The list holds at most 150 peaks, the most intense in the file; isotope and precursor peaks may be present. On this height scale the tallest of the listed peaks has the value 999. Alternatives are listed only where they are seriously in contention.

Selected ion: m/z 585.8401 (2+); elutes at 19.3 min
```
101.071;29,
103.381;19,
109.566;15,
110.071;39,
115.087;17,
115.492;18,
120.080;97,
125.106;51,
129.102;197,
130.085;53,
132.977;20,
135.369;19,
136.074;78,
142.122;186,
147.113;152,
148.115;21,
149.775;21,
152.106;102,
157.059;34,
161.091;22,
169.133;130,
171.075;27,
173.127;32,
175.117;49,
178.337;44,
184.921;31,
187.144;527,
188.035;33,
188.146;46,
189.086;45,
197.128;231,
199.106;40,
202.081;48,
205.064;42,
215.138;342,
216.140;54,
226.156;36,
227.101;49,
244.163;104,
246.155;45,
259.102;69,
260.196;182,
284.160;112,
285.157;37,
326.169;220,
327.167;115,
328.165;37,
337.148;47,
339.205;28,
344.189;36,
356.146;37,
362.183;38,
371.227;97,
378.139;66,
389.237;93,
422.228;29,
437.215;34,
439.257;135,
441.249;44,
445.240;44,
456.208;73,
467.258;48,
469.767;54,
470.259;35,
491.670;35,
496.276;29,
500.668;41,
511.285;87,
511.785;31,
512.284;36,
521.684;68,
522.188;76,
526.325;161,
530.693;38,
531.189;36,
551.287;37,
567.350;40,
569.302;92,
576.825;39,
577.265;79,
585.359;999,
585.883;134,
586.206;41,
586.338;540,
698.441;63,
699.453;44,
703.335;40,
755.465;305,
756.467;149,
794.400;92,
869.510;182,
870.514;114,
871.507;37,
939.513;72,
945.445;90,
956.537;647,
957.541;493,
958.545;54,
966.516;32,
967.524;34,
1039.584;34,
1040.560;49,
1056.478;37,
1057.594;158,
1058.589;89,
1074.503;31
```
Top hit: LTSNGLPVELK 99%
PTMs: none
Chemical formula: C52H91N13O17
Monoisotopic mass: 1169.6656 Da
Error: +0.0 ppm
Explained intensity: 52%
Organism: Homo sapiens
Fragment ions:
* 129.10 = y1-H2O+
* 130.09 = y1-NH3+
* 147.11 = y1+
* 148.12 = y1+ isotope
* 161.09 = internal TS-CO
* 171.08 = internal TS-H2O
* 187.14 = a2+
* 188.15 = a2+ isotope
* 189.09 = internal TS
* 197.13 = b2-H2O+
* 202.08 = internal SN
* 215.14 = b2+
* 216.14 = b2+ isotope
* 259.10 = internal SNG
* 260.20 = y2+
* 284.16 = b3-H2O+
* 285.16 = internal NGL
* 326.17 = internal PVE
* 371.23 = y3-H2O+
* 389.24 = y3+
* 439.26 = internal LPVE
* 456.21 = b5-NH3+
* 469.77 = y9-H2O++
* 470.26 = y9-NH3++
* 567.35 = y5-H2O+
* 576.83 = parent-H2O++
* 698.44 = y6+
* 755.47 = y7+
* 756.47 = y7+ isotope
* 869.51 = y8+
* 870.51 = y8+ isotope
* 939.51 = y9-NH3+
* 956.54 = y9+
* 957.54 = y9+ isotope
* 958.55 = y9+ 2nd isotope
* 1039.58 = y10-H2O+
* 1040.56 = y10-NH3+
* 1057.59 = y10+
* 1058.59 = y10+ isotope

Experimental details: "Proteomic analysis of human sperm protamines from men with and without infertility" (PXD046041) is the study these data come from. Material from Homo sapiens was analysed. Recorded for this sample: material: sperm; extract: acid-extracted protamines, gel bands of protamine 1 and 2. Proteins were digested with trypsin. Instrument used: Orbitrap Fusion Lumos.